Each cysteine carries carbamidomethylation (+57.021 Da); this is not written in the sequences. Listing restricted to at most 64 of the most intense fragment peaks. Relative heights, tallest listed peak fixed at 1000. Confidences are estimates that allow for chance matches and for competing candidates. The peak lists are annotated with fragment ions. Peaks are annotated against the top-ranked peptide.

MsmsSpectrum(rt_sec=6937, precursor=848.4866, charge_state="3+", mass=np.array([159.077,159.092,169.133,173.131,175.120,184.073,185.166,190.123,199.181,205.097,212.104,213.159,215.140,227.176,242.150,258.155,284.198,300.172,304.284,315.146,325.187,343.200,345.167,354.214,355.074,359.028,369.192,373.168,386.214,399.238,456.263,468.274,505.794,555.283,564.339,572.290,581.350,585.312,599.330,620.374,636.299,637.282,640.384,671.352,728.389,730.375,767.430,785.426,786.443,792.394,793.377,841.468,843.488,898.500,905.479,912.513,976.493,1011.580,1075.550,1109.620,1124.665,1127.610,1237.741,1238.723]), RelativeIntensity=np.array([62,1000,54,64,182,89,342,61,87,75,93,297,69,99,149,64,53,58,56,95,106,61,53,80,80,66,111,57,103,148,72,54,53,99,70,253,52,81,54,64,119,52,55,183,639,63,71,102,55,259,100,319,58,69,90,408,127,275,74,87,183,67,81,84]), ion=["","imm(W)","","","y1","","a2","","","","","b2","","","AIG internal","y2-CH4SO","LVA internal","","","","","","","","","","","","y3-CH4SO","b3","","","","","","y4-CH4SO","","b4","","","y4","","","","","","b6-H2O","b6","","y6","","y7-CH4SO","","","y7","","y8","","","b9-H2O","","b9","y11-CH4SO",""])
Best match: VLWWSILQTLILVAIGVWQM[+15.9949]R selected as M+2
Estimated probability: 0.95
Modifications: oxidation on M20
Elemental formula: C123H193N29O27S
Calculated monoisotopic mass: 2540.4341 Da
Explained intensity: 48%
Bond coverage: 10 of 20
From protein: Transmembrane emp24 domain-containing protein 9 (TMED9, Q9BVK6)
Position in protein: 203-223
Species: Homo sapiens
Observed mass: 2542.438 Da (M+2 peak)

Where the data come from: The specimen is from Homo sapiens. Conditions of this sample: material: chorionic villus. Protein digestion was performed with trypsin. The instrument in this experiment was Q Exactive.